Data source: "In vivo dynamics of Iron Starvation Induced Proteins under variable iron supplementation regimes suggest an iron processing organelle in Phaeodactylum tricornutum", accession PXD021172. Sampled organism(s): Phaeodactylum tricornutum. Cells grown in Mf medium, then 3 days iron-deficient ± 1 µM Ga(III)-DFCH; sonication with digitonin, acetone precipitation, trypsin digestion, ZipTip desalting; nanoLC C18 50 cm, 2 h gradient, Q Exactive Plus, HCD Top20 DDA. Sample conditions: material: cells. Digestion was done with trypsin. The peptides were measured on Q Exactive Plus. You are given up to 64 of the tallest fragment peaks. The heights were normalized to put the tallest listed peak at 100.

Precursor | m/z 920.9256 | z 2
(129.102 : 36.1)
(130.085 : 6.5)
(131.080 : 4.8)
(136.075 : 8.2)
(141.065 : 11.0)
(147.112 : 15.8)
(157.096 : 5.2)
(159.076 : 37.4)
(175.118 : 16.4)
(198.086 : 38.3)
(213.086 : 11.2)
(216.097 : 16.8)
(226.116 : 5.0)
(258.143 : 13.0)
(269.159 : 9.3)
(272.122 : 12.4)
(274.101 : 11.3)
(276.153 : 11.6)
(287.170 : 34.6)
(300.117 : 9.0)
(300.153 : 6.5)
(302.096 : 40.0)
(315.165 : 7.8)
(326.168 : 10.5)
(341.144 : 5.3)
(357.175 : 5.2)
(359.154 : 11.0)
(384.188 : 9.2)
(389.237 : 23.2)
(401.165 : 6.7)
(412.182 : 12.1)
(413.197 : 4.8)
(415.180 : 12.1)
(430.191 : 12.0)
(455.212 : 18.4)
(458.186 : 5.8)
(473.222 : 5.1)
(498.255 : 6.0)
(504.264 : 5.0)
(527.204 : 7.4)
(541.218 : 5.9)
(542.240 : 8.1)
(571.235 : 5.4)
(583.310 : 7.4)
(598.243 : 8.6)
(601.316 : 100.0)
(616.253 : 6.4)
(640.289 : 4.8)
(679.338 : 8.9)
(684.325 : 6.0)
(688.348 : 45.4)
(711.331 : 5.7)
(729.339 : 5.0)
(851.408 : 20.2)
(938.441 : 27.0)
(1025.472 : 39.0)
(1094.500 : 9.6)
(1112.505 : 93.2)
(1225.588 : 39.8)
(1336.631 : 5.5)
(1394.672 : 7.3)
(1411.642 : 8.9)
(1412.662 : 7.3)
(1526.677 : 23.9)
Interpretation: ASGVDE[+57.0215]LSSSYSPDLEK
Reliability: very likely
Modified residues: carbamidomethylation on E6 | Calculated monoisotopic mass: 1839.8374 Da | Error: -0.4 ppm | Share of listed intensity explained: 87% | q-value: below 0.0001 | Source protein: NAD(P)-binding domain-containing protein (PTTT1_LOCUS31397, A0A8J9SAC1) | Protein's organism: Phaeodactylum tricornutum | Measured neutral mass: 1839.837 Da
Interpreted peaks:
(129.102 : 36.1) y1-H2O+
(130.085 : 6.5) y1-NH3+
(131.080 : 4.8) a2+
(136.075 : 8.2) imm. Y
(141.065 : 11.0) b2-H2O+
(147.112 : 15.8) y1+
(157.096 : 5.2) int GV
(159.076 : 37.4) b2+
(175.118 : 16.4) unassigned
(198.086 : 38.3) b3-H2O+
(213.086 : 11.2) int PD
(216.097 : 16.8) b3+
(226.116 : 5.0) unassigned
(258.143 : 13.0) y2-H2O+
(269.159 : 9.3) unassigned
(272.122 : 12.4) int GVD
(274.101 : 11.3) int DE[+57.0215]-CO
(276.153 : 11.6) y2+
(287.170 : 34.6) a4+
(300.117 : 9.0) int SPD
(300.153 : 6.5) int E[+57.0215]L
(302.096 : 40.0) int DE[+57.0215]
(315.165 : 7.8) b4+
(326.168 : 10.5) int PDL
(341.144 : 5.3) unassigned
(357.175 : 5.2) unassigned
(359.154 : 11.0) int SGVD
(384.188 : 9.2) unassigned
(389.237 : 23.2) y3+
(401.165 : 6.7) int VDE[+57.0215]
(412.182 : 12.1) b5-H2O+
(413.197 : 4.8) unassigned
(415.180 : 12.1) int DE[+57.0215]L
(430.191 : 12.0) b5+
(455.212 : 18.4) int PDLE
(458.186 : 5.8) int GVDE[+57.0215]
(473.222 : 5.1) unassigned
(498.255 : 6.0) unassigned
(504.264 : 5.0) y4+
(527.204 : 7.4) unassigned
(541.218 : 5.9) unassigned
(542.240 : 8.1) unassigned
(571.235 : 5.4) unassigned
(583.310 : 7.4) y5-H2O+
(598.243 : 8.6) b6-H2O+
(601.316 : 100.0) y5+
(616.253 : 6.4) b6+
(640.289 : 4.8) unassigned
(679.338 : 8.9) unassigned
(684.325 : 6.0) unassigned
(688.348 : 45.4) y6+
(711.331 : 5.7) b7-H2O+
(729.339 : 5.0) b7+
(851.408 : 20.2) y7+
(938.441 : 27.0) y8+
(1025.472 : 39.0) y9+
(1094.500 : 9.6) y10-H2O+
(1112.505 : 93.2) y10+
(1225.588 : 39.8) y11+
(1336.631 : 5.5) unassigned
(1394.672 : 7.3) unassigned
(1411.642 : 8.9) y12+
(1412.662 : 7.3) unassigned
(1526.677 : 23.9) y13+